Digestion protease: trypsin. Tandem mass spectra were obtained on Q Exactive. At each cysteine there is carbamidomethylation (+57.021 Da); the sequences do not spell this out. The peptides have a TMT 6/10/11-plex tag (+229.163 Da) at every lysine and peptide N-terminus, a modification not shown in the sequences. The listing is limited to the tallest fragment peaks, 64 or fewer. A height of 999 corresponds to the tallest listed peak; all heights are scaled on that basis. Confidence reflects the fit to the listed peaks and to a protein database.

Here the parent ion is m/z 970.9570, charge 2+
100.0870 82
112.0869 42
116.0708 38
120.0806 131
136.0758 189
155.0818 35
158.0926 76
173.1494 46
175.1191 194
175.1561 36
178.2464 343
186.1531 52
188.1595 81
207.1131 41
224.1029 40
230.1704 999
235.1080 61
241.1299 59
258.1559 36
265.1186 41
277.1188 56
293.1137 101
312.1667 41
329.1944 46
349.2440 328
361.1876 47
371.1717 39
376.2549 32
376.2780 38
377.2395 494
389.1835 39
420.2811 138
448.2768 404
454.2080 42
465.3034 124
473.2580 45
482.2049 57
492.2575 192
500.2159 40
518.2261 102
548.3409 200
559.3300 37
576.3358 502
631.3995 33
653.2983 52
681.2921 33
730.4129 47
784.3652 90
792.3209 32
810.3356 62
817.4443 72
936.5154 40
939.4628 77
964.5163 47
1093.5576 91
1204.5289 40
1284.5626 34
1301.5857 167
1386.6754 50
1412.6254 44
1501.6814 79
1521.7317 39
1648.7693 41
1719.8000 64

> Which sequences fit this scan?
FAQPGSFEYEYAM[+15.9949]R - near certain, 99%

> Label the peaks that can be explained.
112.0869 is imm(R-NH3), 120.0806 is imm(F), 136.0758 is imm(Y), 155.0818 is internal-PG, 158.0926 is y1-NH3, 175.1191 is y1, 207.1131 is internal-SF-CO, 230.1704 is tag ion, 235.1080 is internal-SF, 258.1559 is y2-CH4SO, 265.1186 is internal-EY-CO, 277.1188 is internal-FE, 293.1137 is internal-EY, 329.1944 is y3-CH4SO, 349.2440 is a1, 377.2395 is b1, 389.1835 is internal-PGSF, 420.2811 is a2, 448.2768 is b2, 492.2575 is y4-CH4SO, 518.2261 is internal-PGSFE, 548.3409 is a3, 576.3358 is b3, 681.2921 is internal-PGSFEY, 730.4129 is b5, 784.3652 is y6-CH4SO, 817.4443 is b6, 936.5154 is a7, 964.5163 is b7, 1093.5576 is b8, 1204.5289 is y10-CH4SO, 1301.5857 is y11-CH4SO

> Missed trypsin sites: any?
Zero.

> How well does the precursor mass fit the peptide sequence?
By calculation the m/z is 970.9561, which means an error of +0.9 ppm.

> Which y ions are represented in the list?
y1.

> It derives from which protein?
Non-POU domain-containing octamer-binding protein (NONO, Q15233), residues 257 to 270.